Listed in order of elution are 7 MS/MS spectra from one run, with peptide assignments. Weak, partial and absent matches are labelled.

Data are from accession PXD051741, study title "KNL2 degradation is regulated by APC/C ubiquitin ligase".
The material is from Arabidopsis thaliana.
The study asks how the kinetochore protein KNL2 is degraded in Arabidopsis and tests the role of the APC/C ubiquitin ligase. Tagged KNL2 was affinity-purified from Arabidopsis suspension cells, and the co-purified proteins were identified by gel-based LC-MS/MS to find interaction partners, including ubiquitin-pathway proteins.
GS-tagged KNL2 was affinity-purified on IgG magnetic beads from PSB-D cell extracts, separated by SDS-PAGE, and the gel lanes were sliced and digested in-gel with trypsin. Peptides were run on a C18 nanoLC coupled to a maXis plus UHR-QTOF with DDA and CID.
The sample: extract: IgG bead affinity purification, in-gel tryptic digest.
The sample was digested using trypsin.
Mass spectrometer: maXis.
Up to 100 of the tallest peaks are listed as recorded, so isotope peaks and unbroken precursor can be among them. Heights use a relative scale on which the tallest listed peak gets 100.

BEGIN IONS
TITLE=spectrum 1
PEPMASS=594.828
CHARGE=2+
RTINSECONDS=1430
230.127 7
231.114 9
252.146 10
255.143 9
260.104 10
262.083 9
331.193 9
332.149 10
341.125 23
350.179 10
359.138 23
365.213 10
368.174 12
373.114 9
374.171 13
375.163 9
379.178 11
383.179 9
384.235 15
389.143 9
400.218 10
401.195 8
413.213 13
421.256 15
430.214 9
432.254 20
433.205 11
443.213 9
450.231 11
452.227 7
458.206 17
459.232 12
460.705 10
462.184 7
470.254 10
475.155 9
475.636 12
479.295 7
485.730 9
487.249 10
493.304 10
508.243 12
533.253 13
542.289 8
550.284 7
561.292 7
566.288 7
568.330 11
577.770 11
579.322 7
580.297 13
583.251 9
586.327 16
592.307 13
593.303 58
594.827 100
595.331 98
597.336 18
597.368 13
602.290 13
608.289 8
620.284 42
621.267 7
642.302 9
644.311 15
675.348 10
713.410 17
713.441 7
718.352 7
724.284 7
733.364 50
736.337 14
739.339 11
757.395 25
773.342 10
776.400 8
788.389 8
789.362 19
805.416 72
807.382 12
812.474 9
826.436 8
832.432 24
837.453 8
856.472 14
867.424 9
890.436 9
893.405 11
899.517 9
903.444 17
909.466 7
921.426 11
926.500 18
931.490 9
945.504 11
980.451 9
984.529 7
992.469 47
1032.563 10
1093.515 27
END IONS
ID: LNRPFEVASR 50%
Matched peaks:
* 594.83 = parent++
* 595.33 = parent++ 13C
* 805.42 = y7
* 757.40 = b6
* 432.25 = y4
* 384.24 = b3
* 856.47 = b7
* 788.39 = y7-NH3
* 561.29 = y5

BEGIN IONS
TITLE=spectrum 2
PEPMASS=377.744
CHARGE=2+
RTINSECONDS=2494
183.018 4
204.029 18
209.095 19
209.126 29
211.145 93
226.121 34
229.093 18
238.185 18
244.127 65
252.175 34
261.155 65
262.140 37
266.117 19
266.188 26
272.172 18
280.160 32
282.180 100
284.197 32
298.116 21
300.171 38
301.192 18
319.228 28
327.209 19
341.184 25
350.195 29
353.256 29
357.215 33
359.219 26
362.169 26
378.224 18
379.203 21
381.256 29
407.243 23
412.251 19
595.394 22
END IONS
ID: PIAVLNK 85%
Bonds covered: 4 of 6; Cleavage: one end was not made by the enzyme
Matched peaks:
* 282.18 = b3
* 211.15 = b2
* 244.13 = y2-NH3
* 261.16 = y2
* 357.22 = y3-NH3
* 284.20 = internal-IAV
* 353.26 = a4
* 381.26 = b4

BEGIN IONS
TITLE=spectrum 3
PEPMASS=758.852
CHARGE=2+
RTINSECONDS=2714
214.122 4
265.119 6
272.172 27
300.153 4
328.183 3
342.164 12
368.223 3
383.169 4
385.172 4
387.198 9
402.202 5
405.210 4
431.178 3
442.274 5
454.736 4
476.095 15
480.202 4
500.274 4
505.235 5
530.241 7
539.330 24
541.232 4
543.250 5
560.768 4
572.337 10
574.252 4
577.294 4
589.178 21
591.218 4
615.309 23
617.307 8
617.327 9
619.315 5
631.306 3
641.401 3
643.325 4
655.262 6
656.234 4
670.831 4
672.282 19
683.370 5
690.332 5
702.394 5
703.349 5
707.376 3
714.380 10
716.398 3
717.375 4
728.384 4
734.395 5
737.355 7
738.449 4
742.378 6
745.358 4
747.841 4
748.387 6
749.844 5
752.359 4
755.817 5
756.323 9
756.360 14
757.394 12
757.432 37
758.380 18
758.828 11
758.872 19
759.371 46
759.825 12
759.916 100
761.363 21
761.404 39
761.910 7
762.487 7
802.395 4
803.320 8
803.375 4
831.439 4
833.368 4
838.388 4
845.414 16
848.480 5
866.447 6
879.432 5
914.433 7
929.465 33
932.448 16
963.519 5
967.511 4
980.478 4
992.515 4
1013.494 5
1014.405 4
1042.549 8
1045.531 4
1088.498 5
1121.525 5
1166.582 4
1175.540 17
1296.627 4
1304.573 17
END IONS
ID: (+42.01)-AVESNEMVDIDPR 85%
Bonds covered: 9 of 12
Matched peaks:
* 272.17 = y2
* 615.31 = y5
* 672.28 = b6
* 1304.57 = y11
* 1175.54 = y10
* 845.41 = y7
* 342.16 = b3
* 714.38 = y6
* 387.20 = y3
* 803.32 = b7
* 655.26 = b6-NH3
* 1088.50 = y9
* 749.84 = parent-H2O++
* 500.27 = y4
* 328.18 = internal-VDI

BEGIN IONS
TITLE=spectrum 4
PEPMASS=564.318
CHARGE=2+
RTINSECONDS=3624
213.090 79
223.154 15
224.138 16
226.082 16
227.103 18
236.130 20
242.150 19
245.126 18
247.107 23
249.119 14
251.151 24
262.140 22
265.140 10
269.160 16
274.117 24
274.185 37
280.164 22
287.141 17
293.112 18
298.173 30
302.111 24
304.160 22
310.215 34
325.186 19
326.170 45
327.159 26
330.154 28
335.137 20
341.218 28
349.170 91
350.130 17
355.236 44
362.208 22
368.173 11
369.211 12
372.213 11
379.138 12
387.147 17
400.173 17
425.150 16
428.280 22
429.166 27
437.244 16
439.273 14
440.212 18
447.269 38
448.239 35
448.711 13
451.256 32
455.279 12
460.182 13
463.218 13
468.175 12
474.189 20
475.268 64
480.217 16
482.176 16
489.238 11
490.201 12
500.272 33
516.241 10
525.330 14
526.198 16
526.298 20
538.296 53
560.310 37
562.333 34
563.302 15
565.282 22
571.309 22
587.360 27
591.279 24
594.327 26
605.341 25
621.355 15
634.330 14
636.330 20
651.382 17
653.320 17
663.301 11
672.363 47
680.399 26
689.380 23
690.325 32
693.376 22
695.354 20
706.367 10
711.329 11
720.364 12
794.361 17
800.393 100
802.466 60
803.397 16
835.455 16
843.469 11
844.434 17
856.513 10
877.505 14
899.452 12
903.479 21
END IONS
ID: (+26.02)-EGLLQLVSDK 90%
Bonds covered: 6 of 9
Matched peaks:
* 349.17 = y3
* 213.09 = b2
* 802.47 = y7
* 672.36 = y6-NH3
* 326.17 = b3
* 448.24 = y4
* 298.17 = a3
* 680.40 = b6
* 689.38 = y6
* 262.14 = y2

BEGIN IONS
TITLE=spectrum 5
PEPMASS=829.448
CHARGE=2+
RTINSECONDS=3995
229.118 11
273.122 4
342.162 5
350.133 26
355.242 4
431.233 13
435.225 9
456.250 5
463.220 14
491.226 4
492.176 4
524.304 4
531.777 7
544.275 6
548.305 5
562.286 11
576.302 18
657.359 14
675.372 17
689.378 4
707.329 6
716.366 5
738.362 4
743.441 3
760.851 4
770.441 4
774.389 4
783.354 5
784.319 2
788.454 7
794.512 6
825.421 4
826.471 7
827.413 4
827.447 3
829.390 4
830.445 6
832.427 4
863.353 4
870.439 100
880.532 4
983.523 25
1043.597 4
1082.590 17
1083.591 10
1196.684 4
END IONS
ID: SFDLIVLPGGLN(+0.98)GAQR 90%
Bonds covered: 7 of 15
Matched peaks:
* 870.44 = y9
* 350.13 = b3
* 983.52 = y10
* 576.30 = b5
* 675.37 = b6
* 1082.59 = y11
* 463.22 = b4
* 657.36 = b6-H2O
* 431.23 = y4
* 229.12 = internal-DL
* 1083.59 = y11 13C
* 435.23 = a4
* 788.45 = b7
* 716.37 = y7
* 548.31 = a5
* 770.44 = b7-H2O

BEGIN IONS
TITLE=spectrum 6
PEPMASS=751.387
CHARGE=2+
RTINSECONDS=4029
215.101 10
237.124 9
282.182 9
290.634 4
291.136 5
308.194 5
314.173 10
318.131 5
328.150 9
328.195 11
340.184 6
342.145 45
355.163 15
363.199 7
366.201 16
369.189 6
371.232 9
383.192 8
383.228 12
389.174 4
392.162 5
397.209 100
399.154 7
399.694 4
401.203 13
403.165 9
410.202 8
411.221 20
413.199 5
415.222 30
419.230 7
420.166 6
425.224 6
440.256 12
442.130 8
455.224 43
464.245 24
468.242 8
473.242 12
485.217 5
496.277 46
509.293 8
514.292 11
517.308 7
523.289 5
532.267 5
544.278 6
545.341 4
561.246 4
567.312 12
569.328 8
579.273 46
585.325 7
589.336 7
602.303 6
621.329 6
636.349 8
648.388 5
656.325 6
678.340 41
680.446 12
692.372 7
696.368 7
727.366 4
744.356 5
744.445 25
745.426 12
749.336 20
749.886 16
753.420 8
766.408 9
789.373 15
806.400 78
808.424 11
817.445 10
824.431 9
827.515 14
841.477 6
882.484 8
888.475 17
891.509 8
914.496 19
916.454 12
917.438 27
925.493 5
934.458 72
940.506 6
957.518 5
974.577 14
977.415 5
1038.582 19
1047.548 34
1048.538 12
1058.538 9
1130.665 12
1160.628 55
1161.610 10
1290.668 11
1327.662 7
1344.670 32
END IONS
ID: (+26.02)-WELLQQVDTSTR 90%
Bonds covered: 9 of 11
Matched peaks:
* 806.40 = y7
* 934.46 = y8
* 1160.63 = y10
* 579.27 = y5
* 342.15 = b2
* 455.22 = b3
* 678.34 = y6
* 1047.55 = y9
* 917.44 = y8-NH3
* 464.25 = y4
* 789.37 = y7-NH3
* 916.45 = y8-H2O
* 824.43 = b6
* 363.20 = y3
* 696.37 = b5
* 1327.66 = b11

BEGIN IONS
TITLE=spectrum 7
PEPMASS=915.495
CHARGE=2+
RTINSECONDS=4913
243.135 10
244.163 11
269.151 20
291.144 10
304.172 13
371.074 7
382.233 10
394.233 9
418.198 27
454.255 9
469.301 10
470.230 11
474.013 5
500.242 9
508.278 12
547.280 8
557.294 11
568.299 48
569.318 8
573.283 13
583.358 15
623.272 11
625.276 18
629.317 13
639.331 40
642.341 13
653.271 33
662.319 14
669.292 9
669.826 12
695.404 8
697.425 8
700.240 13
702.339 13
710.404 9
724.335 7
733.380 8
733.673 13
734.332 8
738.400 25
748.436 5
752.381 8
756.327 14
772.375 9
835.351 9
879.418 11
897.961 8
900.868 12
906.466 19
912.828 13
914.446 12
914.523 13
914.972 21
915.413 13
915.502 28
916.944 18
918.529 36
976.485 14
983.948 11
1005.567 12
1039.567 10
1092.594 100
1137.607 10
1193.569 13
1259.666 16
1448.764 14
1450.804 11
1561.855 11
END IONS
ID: (+26.02)-IELADAVSSPTVLDVFK 90%
Bonds covered: 8 of 16
Matched peaks:
* 1092.59 = y10
* 568.30 = b5
* 639.33 = b6
* 918.53 = y8
* 915.50 = parent++
* 738.40 = b7
* 269.15 = b2
* 1448.76 = y14
* 1005.57 = y9
* 508.28 = y4
* 1561.86 = y15
* 382.23 = b3
* 710.40 = a7